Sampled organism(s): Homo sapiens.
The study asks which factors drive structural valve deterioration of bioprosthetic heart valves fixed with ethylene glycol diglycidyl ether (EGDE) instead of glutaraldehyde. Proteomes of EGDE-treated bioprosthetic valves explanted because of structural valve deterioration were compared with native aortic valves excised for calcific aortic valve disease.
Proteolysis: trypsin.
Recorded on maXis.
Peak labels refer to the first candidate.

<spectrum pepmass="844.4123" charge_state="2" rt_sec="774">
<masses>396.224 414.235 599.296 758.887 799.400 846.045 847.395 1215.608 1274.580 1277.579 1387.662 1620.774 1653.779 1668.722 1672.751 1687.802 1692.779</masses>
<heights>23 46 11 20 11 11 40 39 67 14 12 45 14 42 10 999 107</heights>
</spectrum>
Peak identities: [(396.224, "b(4)-H2O"), (414.235, "b(4)"), (1274.580, "y(11)"), (1387.662, "y(12)")]
Sequences that fit: {"GDKLPEC(+57.02)EAVC(+57.02)GKPK": "60%", "something unlisted": "40%"}
Observed mass: 1686.810 Da